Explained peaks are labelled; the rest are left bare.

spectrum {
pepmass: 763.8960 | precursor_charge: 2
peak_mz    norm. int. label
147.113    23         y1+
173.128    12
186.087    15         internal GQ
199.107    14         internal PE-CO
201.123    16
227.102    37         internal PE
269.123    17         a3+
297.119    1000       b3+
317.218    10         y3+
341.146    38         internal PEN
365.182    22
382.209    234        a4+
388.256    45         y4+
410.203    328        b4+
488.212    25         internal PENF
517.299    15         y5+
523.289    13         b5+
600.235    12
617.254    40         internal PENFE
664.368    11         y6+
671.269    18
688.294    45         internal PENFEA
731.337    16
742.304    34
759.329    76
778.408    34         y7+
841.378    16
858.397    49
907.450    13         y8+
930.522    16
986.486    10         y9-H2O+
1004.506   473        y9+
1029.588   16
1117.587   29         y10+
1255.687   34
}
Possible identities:
1) (pyro)-QGQLLPENFEAAVK (99%)
Calculated mass: 1525.7777 Da
Matched intensity: 88%
Bond coverage: 10 of 13

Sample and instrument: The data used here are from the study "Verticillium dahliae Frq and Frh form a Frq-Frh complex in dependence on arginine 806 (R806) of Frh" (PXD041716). Sampled organism(s): Verticillium dahliae JR2. Experimental condition: strain: JR2; material: mycelium; medium: simulated xylem medium; time: 2 days; extract: GFP pull-down eluate. The peptides come from proteins digested with trypsin. Tandem mass spectra were obtained on Q Exactive HF. Fragments with a clear isotope pattern were recalculated as singly charged ions.